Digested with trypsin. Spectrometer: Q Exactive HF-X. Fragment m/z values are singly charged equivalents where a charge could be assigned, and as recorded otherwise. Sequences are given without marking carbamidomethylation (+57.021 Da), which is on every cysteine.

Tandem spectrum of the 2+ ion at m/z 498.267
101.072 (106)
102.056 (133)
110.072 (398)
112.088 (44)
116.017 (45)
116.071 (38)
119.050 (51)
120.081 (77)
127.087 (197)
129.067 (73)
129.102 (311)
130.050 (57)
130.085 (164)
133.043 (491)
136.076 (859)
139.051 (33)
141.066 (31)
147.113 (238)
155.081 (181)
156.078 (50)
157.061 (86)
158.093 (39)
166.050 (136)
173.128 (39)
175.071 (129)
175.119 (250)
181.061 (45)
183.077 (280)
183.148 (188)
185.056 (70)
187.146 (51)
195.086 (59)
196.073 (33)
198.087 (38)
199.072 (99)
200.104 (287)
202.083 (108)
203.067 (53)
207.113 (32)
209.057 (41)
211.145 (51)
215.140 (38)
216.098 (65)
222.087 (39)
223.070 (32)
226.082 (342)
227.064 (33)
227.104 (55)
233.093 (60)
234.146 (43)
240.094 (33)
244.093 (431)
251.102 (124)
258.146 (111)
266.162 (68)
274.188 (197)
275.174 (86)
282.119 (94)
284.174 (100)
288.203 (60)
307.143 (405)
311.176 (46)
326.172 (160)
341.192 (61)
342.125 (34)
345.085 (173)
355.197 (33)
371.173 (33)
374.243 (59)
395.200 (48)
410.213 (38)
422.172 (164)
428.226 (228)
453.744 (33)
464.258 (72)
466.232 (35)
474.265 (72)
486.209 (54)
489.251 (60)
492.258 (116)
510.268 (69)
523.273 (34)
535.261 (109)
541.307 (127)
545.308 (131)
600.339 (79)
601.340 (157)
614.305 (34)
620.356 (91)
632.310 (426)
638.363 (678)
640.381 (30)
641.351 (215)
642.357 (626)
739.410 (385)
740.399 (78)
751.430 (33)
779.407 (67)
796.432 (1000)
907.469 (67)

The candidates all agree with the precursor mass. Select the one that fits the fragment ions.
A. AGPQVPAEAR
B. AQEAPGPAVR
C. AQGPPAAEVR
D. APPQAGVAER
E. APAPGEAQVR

Choice C (AQGPPAAEVR). Matched b and y ions: 3 for A, 4 for B, 8 for C, 2 for D and 2 for E.

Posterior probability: 99%
Fragment ions: y8 796.432, y6 642.357, y7 739.410, b2 200.104, b2-NH3 183.077, y1 175.119, y2 274.188, immonium E 102.056, y5 545.308, immonium Q 101.072, y4 474.265, y8-NH3 779.407, y9-NH3 907.469, immonium R-NH3 112.088, y1-NH3 158.093, internal PPAAE 466.232, y9-H2O^2+ 453.744